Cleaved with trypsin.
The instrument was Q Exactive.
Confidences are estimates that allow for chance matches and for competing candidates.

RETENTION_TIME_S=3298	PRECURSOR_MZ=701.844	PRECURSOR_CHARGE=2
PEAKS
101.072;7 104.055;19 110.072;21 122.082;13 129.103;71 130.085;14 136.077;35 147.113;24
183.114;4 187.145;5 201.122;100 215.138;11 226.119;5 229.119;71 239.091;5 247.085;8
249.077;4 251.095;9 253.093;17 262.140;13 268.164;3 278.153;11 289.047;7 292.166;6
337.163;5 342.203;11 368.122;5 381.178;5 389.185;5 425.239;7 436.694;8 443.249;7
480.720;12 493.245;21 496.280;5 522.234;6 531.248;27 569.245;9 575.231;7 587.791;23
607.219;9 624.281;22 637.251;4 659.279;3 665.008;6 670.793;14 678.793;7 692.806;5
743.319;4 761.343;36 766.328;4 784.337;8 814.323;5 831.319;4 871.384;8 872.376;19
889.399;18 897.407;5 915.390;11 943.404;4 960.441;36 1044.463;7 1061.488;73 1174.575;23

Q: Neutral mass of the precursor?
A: The value is 1401.673 Da, the product of (m/z − 1.00728) and 2.

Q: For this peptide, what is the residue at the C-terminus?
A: K, lysine.

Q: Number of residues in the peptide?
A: Number of residues: 12.

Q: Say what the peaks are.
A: imm Q (101.072) | imm M (104.055) | imm H (110.072) | y1-H2O (129.103) | y1-NH3 (130.085) | y1 (147.113) | internal IT-CO (187.145) | a2 (201.122) | internal IT (215.138) | b2 (229.119) | y2 (278.153) | internal AQH (337.163) | b3 (342.203) | y6^2 (381.178) | y3-NH3 (389.185) | b4-H2O (425.239) | y7-NH3^2 (436.694) | b4 (443.249) | y8^2 (480.720) | y4 (493.245) | b5-H2O (496.280) | y9^2 (531.248) | y10^2 (587.791) | y5 (624.281) | y6 (761.343) | y7-H2O (871.384) | y7-NH3 (872.376) | y7 (889.399) | y8-NH3 (943.404) | y8 (960.441) | y9-NH3 (1044.463) | y9 (1061.488) | y10 (1174.575)

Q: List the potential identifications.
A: DIITAQHMSQMK 99%

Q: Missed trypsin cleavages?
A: None.

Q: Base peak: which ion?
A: The ion a2 accounts for m/z 201.122: the first 2 residues (DI), charge 1+, minus CO.